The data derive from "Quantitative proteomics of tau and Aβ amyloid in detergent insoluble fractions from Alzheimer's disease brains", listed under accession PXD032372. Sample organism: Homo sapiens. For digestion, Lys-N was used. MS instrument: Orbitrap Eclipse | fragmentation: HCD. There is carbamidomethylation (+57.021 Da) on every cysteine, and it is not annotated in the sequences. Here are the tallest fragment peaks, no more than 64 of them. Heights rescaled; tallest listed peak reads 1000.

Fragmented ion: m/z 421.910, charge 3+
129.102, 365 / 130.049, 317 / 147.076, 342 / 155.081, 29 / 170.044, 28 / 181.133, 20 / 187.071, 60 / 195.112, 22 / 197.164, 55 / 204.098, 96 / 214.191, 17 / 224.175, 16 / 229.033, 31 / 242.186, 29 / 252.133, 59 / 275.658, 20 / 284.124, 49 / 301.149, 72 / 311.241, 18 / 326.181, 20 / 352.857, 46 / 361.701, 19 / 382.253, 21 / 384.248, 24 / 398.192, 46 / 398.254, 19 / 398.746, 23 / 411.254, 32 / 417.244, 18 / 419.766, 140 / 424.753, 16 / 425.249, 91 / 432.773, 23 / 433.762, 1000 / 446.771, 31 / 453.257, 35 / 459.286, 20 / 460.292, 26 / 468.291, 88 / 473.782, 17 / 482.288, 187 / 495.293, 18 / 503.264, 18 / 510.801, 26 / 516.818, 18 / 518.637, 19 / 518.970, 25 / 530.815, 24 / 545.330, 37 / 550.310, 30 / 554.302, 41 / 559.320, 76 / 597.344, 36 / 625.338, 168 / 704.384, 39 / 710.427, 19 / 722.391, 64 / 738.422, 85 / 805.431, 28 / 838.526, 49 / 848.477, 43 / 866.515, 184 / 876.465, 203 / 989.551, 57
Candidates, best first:
* KIATPRGAAPPGQ [strong]
Elemental formula: C55H94N18O16
Theoretical neutral mass: 1262.7095 Da
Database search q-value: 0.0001
Taxon: Homo sapiens
Annotation: {"y1-NH3": 130.049, "y1": 147.076, "PG internal": 155.081, "y2-NH3": 187.071, "PP internal": 195.112, "y2": 204.098, "a2": 214.191, "b2-H2O": 224.175, "b2": 242.186, "PPG internal": 252.133, "y3-NH3": 284.124, "y3": 301.149, "b9-H2O^2+": 424.753, "b9-NH3^2+": 425.249, "b9^2+": 433.762, "PRGAA internal": 453.257, "b10-NH3^2+": 473.782, "b10^2+": 482.288, "b11^2+": 530.815, "PRGAAP internal": 550.310, "b12^2+": 559.320, "a9": 838.526, "b9": 866.515}